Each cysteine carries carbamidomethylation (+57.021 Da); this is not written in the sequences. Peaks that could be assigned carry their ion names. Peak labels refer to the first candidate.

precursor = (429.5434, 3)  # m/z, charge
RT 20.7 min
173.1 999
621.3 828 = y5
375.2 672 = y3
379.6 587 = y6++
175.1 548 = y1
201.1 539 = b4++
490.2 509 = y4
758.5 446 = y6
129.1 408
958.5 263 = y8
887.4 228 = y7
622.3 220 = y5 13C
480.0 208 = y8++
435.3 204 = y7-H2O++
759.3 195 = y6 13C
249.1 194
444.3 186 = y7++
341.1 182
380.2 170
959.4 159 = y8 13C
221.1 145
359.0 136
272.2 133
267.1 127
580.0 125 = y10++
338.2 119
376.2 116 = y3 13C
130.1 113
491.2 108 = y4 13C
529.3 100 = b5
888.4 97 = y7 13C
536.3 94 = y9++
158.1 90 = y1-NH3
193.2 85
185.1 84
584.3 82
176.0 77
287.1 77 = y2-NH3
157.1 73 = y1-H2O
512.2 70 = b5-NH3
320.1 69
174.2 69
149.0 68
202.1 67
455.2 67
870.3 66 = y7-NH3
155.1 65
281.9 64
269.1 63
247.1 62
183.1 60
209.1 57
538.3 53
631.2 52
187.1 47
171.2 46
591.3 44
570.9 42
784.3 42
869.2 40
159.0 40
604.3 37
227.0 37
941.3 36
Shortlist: {"KSLAEHMDAER": 0.99}
Molecular formula: C52H87N17O19S
Monoisotopic mass: 1285.6085 Da
Matched intensity: 61%
Bond coverage: 9 of 10
Protein: Aminopeptidase N (MSMEI_4573, I7FI17)
Organism: Mycolicibacterium smegmatis
Measured neutral mass: 1285.608 Da

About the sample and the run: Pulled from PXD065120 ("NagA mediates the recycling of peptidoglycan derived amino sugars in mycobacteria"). Source species: Mycolicibacterium smegmatis. Sample conditions: material: whole cells; medium: Middlebrook 7H9; time: mid-exponential phase (OD600 0.8); genotype: wild type. Protease used: trypsin. Recorded on Orbitrap Fusion. MS2 resolution: low (0.5 m/z tolerance).